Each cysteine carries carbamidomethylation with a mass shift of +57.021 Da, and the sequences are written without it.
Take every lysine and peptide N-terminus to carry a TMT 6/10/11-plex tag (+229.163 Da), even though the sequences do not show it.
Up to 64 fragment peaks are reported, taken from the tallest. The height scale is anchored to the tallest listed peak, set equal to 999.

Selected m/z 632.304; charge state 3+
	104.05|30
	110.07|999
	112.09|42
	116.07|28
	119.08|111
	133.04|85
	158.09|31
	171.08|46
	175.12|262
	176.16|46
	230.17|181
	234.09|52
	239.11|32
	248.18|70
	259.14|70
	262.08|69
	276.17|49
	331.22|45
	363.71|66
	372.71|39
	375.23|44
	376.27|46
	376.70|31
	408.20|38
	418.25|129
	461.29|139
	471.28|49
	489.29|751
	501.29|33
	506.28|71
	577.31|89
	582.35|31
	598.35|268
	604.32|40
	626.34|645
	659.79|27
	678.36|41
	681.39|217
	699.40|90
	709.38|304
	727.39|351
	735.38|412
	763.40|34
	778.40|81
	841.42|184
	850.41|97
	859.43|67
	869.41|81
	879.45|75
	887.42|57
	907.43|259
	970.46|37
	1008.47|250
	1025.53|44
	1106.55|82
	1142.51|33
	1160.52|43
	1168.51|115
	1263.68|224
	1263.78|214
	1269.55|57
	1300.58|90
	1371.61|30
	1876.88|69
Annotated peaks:
* 175.12 = y1 +R
* 276.17 = y2 +T
* 375.23 = y3 +V
* 506.28 = y4 +M
* 577.31 = y5 +A
* 678.36 = y6 +T
* 735.38 = y7 +G
* 850.41 = y8 +D
* 907.43 = y9 +G
* 1008.47 = y10 +T
* 1168.51 = y11 +C
* 1269.55 = y12 +T
* 331.22 = b1 +T
* 418.25 = b2 +S
* 489.29 = b3 +A
* 626.34 = b4 +H
* 727.39 = b5 +T
* 887.42 = b6 +C
* 1160.52 = b9 +TGD
* 659.79 = b11²⁺ +GT
* 158.09 = y1-NH3
* 259.14 = y2-NH3
* 471.28 = b3-H2O
* 709.38 = b5-H2O
* 869.41 = b6-H2O
* 970.46 = b7-H2O
* 1142.51 = b9-H2O
* 1300.58 = b11-H2O
* 1371.61 = b12-H2O
* 461.29 = a3
* 598.35 = a4
* 699.40 = a5
* 859.43 = a6
* 234.09 = internal TC-CO
* 239.11 = internal HT
* 262.08 = internal TC
* 104.05 = Imm-M
* 110.07 = Imm-H
* 112.09 = Imm-R-NH3
* 133.04 = Imm-C(cam)
* 230.17 = cleaved tag
Candidates:
* TSAHTCTGDGTAMVTR (near certain)
Formula: C72[13C]4H128N23[15N]O28S2
Monoisotopic mass: 1893.8876 Da
Intensity explained: 78%
From protein: succinate dehydrogenase (NEMVEDRAFT_v1g113343, A7SCJ3)
Organism: Nematostella vectensis
Termini: one end was not made by the enzyme
Order not fixed by the main ion series: none

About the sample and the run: The specimen is from Nematostella vectensis. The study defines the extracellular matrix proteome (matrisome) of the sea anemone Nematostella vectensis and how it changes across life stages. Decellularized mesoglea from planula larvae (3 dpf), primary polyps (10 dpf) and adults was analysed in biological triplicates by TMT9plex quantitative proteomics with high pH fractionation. Experimental condition: material: decellularized mesoglea (extracellular matrix). The proteins had been digested by trypsin. Acquisition was done on Q Exactive.